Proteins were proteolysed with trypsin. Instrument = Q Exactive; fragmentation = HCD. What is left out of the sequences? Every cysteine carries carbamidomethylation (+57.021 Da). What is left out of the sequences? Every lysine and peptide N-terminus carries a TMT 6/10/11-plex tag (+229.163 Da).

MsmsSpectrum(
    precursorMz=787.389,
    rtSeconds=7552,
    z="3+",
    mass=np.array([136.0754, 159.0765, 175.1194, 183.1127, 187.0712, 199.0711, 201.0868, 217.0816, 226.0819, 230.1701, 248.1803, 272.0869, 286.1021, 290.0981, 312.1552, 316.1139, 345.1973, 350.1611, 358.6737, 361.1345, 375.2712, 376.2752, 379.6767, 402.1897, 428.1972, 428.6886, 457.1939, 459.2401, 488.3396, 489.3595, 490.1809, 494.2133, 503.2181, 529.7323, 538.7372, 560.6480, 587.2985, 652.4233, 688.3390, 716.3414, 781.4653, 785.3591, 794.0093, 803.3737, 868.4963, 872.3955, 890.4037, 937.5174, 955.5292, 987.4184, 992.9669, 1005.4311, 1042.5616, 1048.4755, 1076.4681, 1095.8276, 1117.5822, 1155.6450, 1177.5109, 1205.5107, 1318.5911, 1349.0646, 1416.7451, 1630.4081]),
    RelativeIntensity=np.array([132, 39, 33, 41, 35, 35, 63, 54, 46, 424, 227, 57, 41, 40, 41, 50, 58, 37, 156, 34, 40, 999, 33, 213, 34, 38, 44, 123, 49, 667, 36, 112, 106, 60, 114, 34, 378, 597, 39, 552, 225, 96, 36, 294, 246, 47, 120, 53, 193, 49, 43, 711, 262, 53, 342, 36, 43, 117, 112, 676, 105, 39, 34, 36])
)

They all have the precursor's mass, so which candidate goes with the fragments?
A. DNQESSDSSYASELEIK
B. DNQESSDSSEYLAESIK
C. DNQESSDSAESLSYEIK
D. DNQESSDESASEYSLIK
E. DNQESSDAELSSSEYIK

E; DNQESSDAELSSSEYIK.

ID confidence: 99%
Fragment annotation:
376.2752 → y1
1005.4311 → b7
1205.5107 → b9
489.3595 → y2
652.4233 → y3
716.3414 → b4
230.1701 → cleaved tag
587.2985 → b3
1076.4681 → b8
803.3737 → b5
1042.5616 → y7
868.4963 → y5
781.4653 → y4
955.5292 → y6
136.0754 → imm. Y
459.2401 → b2
890.4037 → b6
1155.6450 → y8
1177.5109 → a9
1318.5911 → b10
785.3591 → b5-H2O
201.0868 → AE internal
345.1973 → b1
272.0869 → SSD-H2O internal
217.0816 → ES internal
1048.4755 → a8
937.5174 → y6-H2O
316.1139 → DAE internal
987.4184 → b7-H2O
872.3955 → b6-H2O
290.0981 → SSD internal
159.0765 → DA-CO internal
187.0712 → DA internal
199.0711 → ES-H2O internal
361.1345 → SSDA internal